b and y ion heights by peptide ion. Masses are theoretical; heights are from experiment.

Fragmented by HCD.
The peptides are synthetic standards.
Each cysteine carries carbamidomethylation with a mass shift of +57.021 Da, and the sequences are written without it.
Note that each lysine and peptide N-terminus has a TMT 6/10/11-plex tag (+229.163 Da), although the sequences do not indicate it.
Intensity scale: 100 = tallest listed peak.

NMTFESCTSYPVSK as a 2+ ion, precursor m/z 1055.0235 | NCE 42
344.213	100	b1
376.276	34	y1
463.308	62	y2
475.254	58	b2
562.376	8	y3
576.301	58	b3
659.429	73	y4
723.370	27	b4
822.492	9	y5
852.412	36	b5
909.524	2	y6
939.444	15	b6
1010.572	3	y7
1099.475	8	b7
1200.523	4	b8
1287.555	4	b9

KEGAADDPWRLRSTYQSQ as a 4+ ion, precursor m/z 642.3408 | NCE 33
147.076	3	y1
234.108	3	y2
358.739	2	b2(2+)
422.768	1	b4(2+)
458.287	1	b5(2+)
515.800	12	b6(2+)
573.314	100	b7(2+)
711.368	75	y11(2+)
768.881	4	y12(2+)

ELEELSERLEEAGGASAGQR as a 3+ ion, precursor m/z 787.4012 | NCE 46
175.119	100	y1
303.178	7	y2
359.213	98	b1
431.236	17	y4
472.297	46	b2
518.268	15	y5
589.305	9	y6
601.339	70	b3
646.327	11	y7
651.331	5	y13(2+)
703.348	31	y8
729.388	8	b10(2+)
730.382	88	b4
774.385	39	y9
793.909	10	b11(2+)
829.428	4	b12(2+)
843.466	31	b5
886.449	15	b14(2+)
903.428	22	y10
930.498	16	b6
1032.470	16	y11
1059.541	10	b7
1145.555	9	y12